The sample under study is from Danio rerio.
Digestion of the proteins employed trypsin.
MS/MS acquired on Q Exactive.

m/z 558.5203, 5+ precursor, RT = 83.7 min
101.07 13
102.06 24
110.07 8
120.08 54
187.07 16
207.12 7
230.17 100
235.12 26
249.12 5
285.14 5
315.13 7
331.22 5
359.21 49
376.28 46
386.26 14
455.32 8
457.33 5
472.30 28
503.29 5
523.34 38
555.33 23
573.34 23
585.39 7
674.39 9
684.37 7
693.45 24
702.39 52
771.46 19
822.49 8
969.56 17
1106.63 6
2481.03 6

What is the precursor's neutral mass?
That works out to 2787.565 Da: (m/z − 1.00728) × 5.

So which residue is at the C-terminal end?
The residue is lysine (K).

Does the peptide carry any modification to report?
Yes, list a TMT 6/10/11-plex tag on the N-terminus, a TMT 6/10/11-plex tag on K10 and a TMT 6/10/11-plex tag on K18.

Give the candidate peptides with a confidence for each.
[TMT6plex]-ELTELGEQVK[TMT6plex]PHFEGIFK[TMT6plex]
Confidence in the match: near certain

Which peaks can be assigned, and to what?
| m/z | ion |
|---|---|
| 376.28 | y1 |
| 523.34 | y2 |
| 693.45 | y4 |
| 822.49 | y5 |
| 969.56 | y6 |
| 1106.63 | y7 |
| 359.21 | b1 |
| 472.30 | b2 |
| 573.34 | b3 |
| 702.39 | b4 |
| 555.33 | b3-H2O |
| 684.37 | b4-H2O |
| 331.22 | a1 |
| 674.39 | a4 |
| 187.07 | GE internal |
| 207.12 | PH-CO internal |
| 235.12 | PH internal |
| 285.14 | HF internal |
| 315.13 | GEQ internal |
| 455.32 | K[TMT6plex]P internal |
| 457.33 | VK[TMT6plex] internal |
| 585.39 | QVK[TMT6plex] internal |
| 101.07 | immonium Q |
| 102.06 | immonium E |
| 110.07 | immonium H |
| 120.08 | immonium F |
| 230.17 | cleaved tag |

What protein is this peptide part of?
Apolipoprotein A-Ib (apoa1b, A0A0R4IKF0), residues 231 to 248.